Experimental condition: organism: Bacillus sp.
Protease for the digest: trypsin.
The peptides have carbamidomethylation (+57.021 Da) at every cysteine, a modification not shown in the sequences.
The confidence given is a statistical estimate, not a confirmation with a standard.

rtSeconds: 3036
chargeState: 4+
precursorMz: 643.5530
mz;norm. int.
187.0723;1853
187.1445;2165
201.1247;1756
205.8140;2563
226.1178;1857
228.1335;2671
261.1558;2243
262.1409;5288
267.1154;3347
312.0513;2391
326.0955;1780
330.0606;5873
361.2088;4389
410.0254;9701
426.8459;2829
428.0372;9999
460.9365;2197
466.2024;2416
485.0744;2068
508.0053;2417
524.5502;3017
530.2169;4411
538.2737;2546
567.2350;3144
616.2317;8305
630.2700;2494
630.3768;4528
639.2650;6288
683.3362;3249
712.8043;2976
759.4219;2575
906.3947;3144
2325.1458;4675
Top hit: RDNDDATHSHQFM[+15.9949]QIEGLVVDK
Match probability: 0.90
Modified residues: oxidation on M13 | Formula: C107H167N33O39S | Precursor neutral mass: 2570.183 Da | Order not fixed by the main ion series: R1-D5, A6-Q11, G17-V19, D21-K22
Annotated peaks:
* 262.1409 = y2
* 361.2088 = y3
* 524.5502 = b13+++
* 567.2350 = b14+++
* 616.2317 = b5
* 630.2700 = b11-H2O++
* 630.3768 = y6
* 639.2650 = b11++
* 712.8043 = b12++
* 759.4219 = y7